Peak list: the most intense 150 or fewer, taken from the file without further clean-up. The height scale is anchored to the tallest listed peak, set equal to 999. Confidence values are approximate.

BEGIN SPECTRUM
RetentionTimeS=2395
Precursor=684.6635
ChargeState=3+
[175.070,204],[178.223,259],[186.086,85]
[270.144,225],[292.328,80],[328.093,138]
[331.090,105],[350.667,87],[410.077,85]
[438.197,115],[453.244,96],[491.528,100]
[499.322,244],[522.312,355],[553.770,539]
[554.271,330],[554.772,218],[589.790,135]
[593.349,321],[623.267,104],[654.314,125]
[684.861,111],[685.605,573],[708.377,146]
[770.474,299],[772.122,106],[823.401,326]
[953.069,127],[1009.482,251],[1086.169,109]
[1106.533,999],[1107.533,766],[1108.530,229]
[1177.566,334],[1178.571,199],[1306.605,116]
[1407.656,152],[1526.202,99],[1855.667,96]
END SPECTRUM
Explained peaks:
175.070 b2
186.086 internal GGA
270.144 b3-H2O
522.312 y4
553.770 y9 2+
554.271 y9 2+ 13C
554.772 y9 2+ 13C2
593.349 y5
708.377 y6
823.401 y7
1009.482 y8
1106.533 y9
1107.533 y9 13C
1108.530 y9 13C2
1177.566 y10
1178.571 y10 13C
1306.605 y11
1407.656 y12
Peptide call: SSLGGAATTEAPWDDAPHLR - 99%
Modified residues: none | Matched intensity: 64% | Backbone bonds with an ion: 10 of 19 | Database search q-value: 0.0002 | Protein match: Pyridine nucleotide-disulfide oxidoreductase domain-containing protein 2 (MSMEI_0647, I7FDY2) | Protein's organism: Mycolicibacterium smegmatis | Precursor neutral mass: 2050.969 Da

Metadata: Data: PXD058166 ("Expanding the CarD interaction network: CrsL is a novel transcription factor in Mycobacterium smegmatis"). Species sampled: Mycolicibacterium smegmatis. Recorded for this sample: material: cells; genotype: wild type (untagged); time: stationary phase (24 h); medium: Middlebrook 7H9 with 0.2% glycerol and 0.05% Tween 80; extract: anti-FLAG immunoprecipitation eluate. Cleavage enzyme: trypsin. The peptide ions were fragmented by HCD; the mass spectrometer was Orbitrap Fusion Lumos.